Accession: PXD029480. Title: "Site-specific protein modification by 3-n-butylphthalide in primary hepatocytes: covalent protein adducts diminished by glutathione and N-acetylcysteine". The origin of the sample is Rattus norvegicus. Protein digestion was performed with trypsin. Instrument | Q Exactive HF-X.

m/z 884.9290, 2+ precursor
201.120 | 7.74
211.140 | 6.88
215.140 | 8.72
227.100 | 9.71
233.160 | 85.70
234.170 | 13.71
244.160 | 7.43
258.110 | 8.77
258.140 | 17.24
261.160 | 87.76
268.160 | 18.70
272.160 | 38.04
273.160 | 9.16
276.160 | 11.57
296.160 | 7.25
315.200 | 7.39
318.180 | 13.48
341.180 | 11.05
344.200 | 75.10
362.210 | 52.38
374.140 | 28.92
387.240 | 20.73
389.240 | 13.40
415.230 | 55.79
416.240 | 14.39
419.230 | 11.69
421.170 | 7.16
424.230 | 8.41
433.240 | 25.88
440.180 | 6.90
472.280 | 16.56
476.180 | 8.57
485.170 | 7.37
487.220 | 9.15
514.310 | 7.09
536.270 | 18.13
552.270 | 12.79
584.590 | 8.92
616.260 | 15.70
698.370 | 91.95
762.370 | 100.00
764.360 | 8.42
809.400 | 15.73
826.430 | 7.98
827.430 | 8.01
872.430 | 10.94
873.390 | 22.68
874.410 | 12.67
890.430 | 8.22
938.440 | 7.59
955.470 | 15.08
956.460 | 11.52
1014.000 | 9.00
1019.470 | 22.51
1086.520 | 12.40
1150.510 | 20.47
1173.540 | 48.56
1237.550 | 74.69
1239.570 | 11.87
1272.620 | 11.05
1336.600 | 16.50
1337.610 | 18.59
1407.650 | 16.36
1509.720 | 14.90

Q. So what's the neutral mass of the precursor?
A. 1767.843 Da, calculated as (m/z − 1.00728) × 2.

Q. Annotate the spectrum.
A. LT internal at 215.140 | EQ internal at 258.110 | b2 at 261.160 | TAV internal at 272.160 | y2 at 276.160 | b3-H2O at 344.200 | b3 at 362.210 | PEM[+15.9949] internal at 374.140 | y3 at 389.240 | b4-H2O at 415.230 | b4 at 433.240 | y4-CH4SO at 472.280 | SMEQ internal at 476.180 | PEM[+15.9949]L internal at 487.220 | b5-H2O at 514.310 | y4 at 536.270 | y6-CH4SO at 698.370 | y6 at 762.370 | y7-CH4SO at 826.430 | y7-CH4SO M+1 at 827.430 | y7-H2O at 872.430 | y7 at 890.430 | y8-CH4SO at 955.470 | y8 at 1019.470 | b10-H2O at 1086.520 | y9 at 1150.510 | y10-CH4SO at 1173.540 | y10 at 1237.550 | y11-CH4SO at 1272.620 | y11 at 1336.600 | y11 M+1 at 1337.610 | y12 at 1407.650

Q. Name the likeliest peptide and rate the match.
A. FLTAVSMEQPEM[+15.9949]LEK
Match probability: 0.99

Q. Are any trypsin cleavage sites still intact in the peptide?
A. None.

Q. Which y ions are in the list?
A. y2, y3, y4, y6, y7, y8, y9, y10, y11 and y12.

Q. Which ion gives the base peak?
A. m/z 762.370, ion y6, the last 6 residues (PEMLEK), charge 1+.

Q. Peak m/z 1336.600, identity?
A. Identity of m/z 1336.600: y11 - the last 11 residues (VSMEQPEMLEK), charge 1+.